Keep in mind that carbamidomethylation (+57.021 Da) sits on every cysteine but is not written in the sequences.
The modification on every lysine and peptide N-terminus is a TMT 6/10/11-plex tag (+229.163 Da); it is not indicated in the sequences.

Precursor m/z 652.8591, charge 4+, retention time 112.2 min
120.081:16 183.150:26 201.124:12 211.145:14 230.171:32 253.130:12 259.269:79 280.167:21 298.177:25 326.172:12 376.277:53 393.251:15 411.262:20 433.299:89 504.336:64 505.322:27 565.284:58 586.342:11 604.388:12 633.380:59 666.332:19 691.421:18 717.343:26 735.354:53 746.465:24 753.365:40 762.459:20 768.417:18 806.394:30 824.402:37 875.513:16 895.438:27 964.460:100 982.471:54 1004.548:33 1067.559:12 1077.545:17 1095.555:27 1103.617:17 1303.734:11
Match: YGN(deam)TSAASIPISLVEELEAGK
Confidence: 95%
Elemental formula: C110[13C]8H192N24[15N]2O39 | Monoisotopic mass: 2607.4049 Da | Mass error: +0.9 ppm | Protein match: Beta-ketoacyl-[acyl-carrier-protein] synthase III 1 (fabHA, O34746) | Taxon: Bacillus subtilis | Residues whose order the peaks leave open: Y1-N3, P10-I11, S12-L13
Ions assigned:
183.150	IP-CO internal
201.124	SI internal
211.145	IP internal
230.171	whole tag
280.167	SIP-H2O internal
298.177	SIP internal
376.277	y1
411.262	SIPI internal
433.299	y2
504.336	y3
565.284	b3
633.380	y4
666.332	b4
735.354	b5-H2O
746.465	y5
753.365	b5
806.394	b6-H2O
824.402	b6
875.513	y6
895.438	b7
964.460	b8-H2O
982.471	b8
1004.548	y7
1067.559	a9
1077.545	b9-H2O
1095.555	b9
1103.617	y8
1303.734	y10

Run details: Sample origin: Bacillus subtilis PY79. Experimental condition: strain: PY79; material: mature spores; extract: high pH reversed-phase peptide fraction; fraction: 3. Enzyme used for proteolysis: trypsin. Mass spectrometer: Orbitrap Fusion.